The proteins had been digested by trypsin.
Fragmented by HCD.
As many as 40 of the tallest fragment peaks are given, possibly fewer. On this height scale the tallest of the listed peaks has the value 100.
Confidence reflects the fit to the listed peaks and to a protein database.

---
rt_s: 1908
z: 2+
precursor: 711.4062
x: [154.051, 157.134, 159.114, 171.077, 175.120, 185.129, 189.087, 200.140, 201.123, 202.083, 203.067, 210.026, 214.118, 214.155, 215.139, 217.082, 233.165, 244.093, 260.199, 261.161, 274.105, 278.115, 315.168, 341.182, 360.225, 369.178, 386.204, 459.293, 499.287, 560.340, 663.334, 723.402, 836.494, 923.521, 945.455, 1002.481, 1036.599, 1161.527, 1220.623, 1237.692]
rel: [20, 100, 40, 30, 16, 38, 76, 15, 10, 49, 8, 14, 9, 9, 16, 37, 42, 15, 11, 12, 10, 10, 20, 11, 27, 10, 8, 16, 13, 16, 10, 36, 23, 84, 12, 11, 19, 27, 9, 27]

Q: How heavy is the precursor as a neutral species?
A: A neutral mass of 1420.798 Da follows from (m/z − 1.00728) × 2.

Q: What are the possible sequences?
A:
* AISNLSLYTVNVK - high

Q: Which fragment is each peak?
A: a2 (157.134); b2 (185.129); int. IS (201.123); int. SN (202.083); int. VN (214.118); int. ISN (315.168); y3 (360.225); b4-NH3 (369.178); b4 (386.204); y4 (459.293); b5 (499.287); y5 (560.340); y6 (723.402); y7 (836.494); y8 (923.521); y9 (1036.599); y11 (1237.692)

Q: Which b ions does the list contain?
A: b2, b4 and b5.